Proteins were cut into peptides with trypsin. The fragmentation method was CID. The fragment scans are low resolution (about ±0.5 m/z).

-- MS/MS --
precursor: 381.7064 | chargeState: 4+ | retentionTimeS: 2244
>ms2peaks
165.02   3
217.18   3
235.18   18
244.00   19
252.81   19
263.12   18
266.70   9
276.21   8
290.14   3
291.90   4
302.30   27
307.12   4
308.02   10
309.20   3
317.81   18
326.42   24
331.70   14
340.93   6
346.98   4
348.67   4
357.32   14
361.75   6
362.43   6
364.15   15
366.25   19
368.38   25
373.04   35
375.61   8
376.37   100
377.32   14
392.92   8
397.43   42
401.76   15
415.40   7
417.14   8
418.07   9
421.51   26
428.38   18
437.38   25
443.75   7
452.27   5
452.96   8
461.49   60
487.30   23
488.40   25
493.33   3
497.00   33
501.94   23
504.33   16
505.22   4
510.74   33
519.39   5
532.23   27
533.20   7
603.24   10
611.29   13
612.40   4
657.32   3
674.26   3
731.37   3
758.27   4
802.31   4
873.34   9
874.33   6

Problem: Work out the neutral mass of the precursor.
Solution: With 1.00728 as the proton mass, (m/z − 1.00728) × 4 = 1522.796 Da.

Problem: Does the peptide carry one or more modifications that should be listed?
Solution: Yes, the following: a TMT 6/10/11-plex tag on K12.

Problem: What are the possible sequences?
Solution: DFTPAAQAAFQK[+229.1629] - 0.99

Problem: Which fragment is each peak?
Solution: 376.37: y1+, 461.49: y6++, 397.43: y5++, 510.74: b10++, 497.00: y7++, 302.30: b6++, 532.23: b5+, 437.38: b9++, 326.42: y3++, 487.30: y2-NH3+, 501.94: b10-H2O++, 366.25: b7++, 252.81: y2++, 235.18: a2+, 263.12: b2+, 428.38: b9-H2O++, 504.33: y2+, 401.76: b8++, 364.15: b3+, 357.32: b7-H2O++, 377.32: y1+ isotope, 603.24: b6+, 873.34: b9+, 533.20: b5+ isotope, 874.33: b9+ isotope, 361.75: y4++, 802.31: b8+, 505.22: y2+ isotope, 731.37: b7+

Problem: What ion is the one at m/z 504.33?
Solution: m/z: 504.33 | Ion: y2+ | Description: the last 2 residues (QK), charge 1+

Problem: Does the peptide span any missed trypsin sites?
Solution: None present.